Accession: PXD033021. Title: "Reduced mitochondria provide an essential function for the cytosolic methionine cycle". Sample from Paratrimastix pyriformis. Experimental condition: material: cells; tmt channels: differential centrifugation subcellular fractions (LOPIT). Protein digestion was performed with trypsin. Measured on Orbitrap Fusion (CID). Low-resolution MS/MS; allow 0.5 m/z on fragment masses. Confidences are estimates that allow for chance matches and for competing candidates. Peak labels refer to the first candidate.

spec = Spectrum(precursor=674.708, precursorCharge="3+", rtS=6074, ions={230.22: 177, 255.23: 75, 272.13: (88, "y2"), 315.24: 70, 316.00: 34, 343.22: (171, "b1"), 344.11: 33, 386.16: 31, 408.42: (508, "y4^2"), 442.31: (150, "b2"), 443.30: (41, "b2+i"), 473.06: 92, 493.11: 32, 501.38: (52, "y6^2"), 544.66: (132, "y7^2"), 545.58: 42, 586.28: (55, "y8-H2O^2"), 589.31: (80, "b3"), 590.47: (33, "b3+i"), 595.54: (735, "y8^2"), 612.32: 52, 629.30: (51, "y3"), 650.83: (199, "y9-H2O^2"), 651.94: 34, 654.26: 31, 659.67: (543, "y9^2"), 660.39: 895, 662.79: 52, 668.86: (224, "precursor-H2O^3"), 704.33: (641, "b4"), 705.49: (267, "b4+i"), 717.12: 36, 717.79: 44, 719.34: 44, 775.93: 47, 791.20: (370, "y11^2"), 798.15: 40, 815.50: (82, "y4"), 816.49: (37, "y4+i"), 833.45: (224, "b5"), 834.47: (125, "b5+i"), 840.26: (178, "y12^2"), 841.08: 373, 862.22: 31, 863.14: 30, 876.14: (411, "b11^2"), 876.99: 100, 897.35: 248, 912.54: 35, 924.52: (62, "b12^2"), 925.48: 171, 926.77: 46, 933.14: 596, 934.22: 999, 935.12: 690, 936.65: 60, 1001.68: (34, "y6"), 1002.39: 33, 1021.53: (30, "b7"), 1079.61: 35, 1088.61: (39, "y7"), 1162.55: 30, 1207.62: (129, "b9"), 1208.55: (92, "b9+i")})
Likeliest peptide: [TMT6plex]-LVFDETSGEWK[TMT6plex]PR [0.99]
PTMs: a TMT 6/10/11-plex tag on the N-terminus and a TMT 6/10/11-plex tag on K11; Explained intensity: 52%; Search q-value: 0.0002; From protein: Ribosomal biogenesis regulatory protein (PAPYR_5147, A0ABQ8UJU4); Organism: Paratrimastix pyriformis; Order not fixed by the main ion series: G8-E9